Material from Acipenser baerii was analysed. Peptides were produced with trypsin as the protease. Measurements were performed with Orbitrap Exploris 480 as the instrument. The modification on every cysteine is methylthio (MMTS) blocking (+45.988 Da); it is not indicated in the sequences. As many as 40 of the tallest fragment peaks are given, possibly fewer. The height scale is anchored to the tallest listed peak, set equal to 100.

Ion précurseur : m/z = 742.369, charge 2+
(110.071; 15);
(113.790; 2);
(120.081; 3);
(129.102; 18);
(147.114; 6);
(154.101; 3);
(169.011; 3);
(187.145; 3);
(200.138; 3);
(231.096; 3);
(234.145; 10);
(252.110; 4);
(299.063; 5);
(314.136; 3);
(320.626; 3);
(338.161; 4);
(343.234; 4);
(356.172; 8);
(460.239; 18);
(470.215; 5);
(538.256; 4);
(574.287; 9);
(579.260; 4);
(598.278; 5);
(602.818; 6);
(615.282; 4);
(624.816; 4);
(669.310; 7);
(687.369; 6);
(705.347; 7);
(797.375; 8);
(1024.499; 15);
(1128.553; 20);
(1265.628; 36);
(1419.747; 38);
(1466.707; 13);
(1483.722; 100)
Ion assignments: [(147.114, "y1"), (234.145, "y2"), (460.239, "y4"), (574.287, "y5"), (687.369, "y6"), (1128.553, "y10"), (1265.628, "y11"), (356.172, "b3"), (470.215, "b4"), (598.278, "b5"), (669.310, "b6"), (797.375, "b7"), (1024.499, "b9"), (129.102, "y1-H2O"), (338.161, "b3-H2O"), (252.110, "internal HN"), (314.136, "internal PES"), (110.071, "imm H"), (120.081, "imm F")]
Call: AFHNQAQINPESK
How sure: near certain
Modifications: none
Molecular formula: C64H98N20O21
Theoretical neutral mass: 1482.7215 Da
Bonds covered: 10 of 12